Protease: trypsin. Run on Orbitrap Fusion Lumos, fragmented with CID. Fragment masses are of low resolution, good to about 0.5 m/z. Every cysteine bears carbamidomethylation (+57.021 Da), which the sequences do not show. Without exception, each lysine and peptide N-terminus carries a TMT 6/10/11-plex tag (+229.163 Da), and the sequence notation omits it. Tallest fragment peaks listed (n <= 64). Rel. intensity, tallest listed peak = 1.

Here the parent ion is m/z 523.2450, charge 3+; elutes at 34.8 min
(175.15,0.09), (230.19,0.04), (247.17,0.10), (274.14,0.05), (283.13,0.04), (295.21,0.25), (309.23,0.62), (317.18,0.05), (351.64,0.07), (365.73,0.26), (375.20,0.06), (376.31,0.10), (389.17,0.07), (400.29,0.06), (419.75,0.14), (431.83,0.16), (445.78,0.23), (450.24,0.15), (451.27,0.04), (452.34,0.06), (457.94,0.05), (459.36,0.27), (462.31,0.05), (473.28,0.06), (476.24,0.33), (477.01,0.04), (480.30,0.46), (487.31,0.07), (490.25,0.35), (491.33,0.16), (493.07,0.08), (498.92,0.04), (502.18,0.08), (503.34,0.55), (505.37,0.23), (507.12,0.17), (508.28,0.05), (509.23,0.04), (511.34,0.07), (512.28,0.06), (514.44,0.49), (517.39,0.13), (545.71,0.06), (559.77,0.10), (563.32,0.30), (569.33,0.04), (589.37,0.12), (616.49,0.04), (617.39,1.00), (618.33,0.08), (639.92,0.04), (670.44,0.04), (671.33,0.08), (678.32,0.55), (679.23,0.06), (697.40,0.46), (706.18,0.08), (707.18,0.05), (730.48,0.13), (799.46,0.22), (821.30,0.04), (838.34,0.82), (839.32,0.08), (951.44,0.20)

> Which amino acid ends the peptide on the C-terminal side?
It is arginine (R).

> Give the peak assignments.
175.15 → y1
309.23 → b3(2+)
317.18 → b1
365.73 → b4(2+)
419.75 → y6(2+)
445.78 → b5(2+)
450.24 → y3
451.27 → y3 isotope
452.34 → a2
462.31 → b2-H2O
476.24 → y7(2+)
480.30 → b2
503.34 → b6(2+)
517.39 → precursor-H2O(3+)
559.77 → b7(2+)
563.32 → y4
589.37 → a3
617.39 → b3
618.33 → b3 isotope
639.92 → b8(2+)
678.32 → y5
679.23 → y5 isotope
697.40 → b9(2+)
730.48 → b4
821.30 → y6-NH3
838.34 → y6
839.32 → y6 isotope
951.44 → y7

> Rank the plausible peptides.
SYHLCDLCDR (high)

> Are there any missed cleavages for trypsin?
It has none.

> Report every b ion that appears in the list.
b1, b2, b3, b4, b5, b6, b7, b8 and b9.

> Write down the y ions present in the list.
y1, y3, y4, y5, y6 and y7.